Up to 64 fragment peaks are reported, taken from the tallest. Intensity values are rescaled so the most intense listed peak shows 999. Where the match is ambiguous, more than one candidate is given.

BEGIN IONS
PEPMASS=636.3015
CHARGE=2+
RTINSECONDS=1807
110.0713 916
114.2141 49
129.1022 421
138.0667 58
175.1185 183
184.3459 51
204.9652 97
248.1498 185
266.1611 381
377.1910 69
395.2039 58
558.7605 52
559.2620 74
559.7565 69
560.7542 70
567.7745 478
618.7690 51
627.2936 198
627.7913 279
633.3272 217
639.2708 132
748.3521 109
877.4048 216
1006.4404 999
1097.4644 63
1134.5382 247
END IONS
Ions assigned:
y1 +R 175.1185
y5 633.3272
y6 +D 748.3521
y7 +E 877.4048
y8 +E 1006.4404
y9 +K 1134.5382
y9(2+) 567.7745
b2 +HK 266.1611
b3 +E 395.2039
b5 +ED 639.2708
b9 1097.4644
y9-H2O(2+) 558.7605
y9-NH3(2+) 559.2620
b2-H2O 248.1498
b3-H2O 377.1910
prec-H2O(2+) 627.2936
prec-NH3(2+) 627.7913
immonium H 110.0713
Proposed sequence: HKEEDKNSER, confident
Modified residues: none
Share of listed intensity explained: 85%
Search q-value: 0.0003
Protein match: Bcl-2-associated transcription factor 1 (BCLAF1, Q9NYF8)
Taxon: Homo sapiens
Order not fixed by the main ion series: K6-E9

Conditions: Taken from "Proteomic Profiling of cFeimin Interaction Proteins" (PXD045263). The sample is from Homo sapiens. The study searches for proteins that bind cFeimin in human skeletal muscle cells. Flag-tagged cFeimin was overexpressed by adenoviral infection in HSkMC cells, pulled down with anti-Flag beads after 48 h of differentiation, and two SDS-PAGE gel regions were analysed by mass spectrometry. The sample: strain: HSkMC; material: skeletal muscle cells; genotype: overexpression of Flag-tagged cFeimin; treatment: adenoviral infection; bait Flag-cFeimin; time: 48 h differentiation; extract: anti-Flag (DYKDDDK) agarose pull-down; fraction: gel region 75-150 kDa. Peptides were generated by digestion with trypsin. The peptide ions were fragmented by HCD; the mass spectrometer was Orbitrap Fusion.